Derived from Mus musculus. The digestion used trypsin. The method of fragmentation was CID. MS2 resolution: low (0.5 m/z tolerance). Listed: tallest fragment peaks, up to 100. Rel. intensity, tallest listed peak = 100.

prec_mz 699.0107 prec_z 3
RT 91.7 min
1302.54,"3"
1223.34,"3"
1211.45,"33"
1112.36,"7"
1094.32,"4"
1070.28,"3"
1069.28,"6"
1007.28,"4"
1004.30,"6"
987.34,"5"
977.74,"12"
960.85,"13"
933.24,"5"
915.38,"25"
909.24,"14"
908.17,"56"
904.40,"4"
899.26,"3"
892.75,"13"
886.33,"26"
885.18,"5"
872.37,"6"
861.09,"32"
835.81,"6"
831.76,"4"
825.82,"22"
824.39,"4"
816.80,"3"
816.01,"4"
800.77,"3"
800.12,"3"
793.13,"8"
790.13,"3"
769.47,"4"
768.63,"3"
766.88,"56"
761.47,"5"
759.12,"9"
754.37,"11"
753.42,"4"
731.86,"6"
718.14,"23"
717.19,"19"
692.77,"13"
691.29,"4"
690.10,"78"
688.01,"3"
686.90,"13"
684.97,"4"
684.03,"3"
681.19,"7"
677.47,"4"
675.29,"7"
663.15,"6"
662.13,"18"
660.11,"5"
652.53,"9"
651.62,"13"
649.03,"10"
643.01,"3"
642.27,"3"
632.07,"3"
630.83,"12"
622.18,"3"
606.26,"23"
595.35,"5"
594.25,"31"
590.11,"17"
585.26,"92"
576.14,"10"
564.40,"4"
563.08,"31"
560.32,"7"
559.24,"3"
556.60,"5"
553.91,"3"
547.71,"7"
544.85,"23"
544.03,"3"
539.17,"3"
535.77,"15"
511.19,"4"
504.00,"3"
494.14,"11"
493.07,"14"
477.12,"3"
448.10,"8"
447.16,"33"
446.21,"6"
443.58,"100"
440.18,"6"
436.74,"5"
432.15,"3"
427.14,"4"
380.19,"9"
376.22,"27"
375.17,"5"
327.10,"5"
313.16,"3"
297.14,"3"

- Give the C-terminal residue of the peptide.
  Arginine, written R.

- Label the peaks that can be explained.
  563.08 is y4, 662.13 is y5 +V, 793.13 is y6 +M, 908.17 is y7 +D, 1007.28 is y8 +V, 1223.34 is y10 +DT, 718.14 is y12^2 +VL, 759.12 is b5, 380.19 is b5^2, 872.37 is b6 +L, 987.34 is b7 +D, 544.85 is b8^2 +T, 594.25 is b9^2 +V, 1302.54 is b10 +D, 651.62 is b10^2, 717.19 is b11^2 +M, 766.88 is b12^2 +V, 960.85 is b15^2 +DC[+57.0215]L, 535.77 is b8-H2O^2, 585.26 is b9-H2O^2, 663.15 is y5 13C, 909.24 is y7 13C

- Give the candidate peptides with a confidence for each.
  [+229.1629]-VGC[+57.0215]NVLDTVDMVDC[+57.0215]LR [almost certain]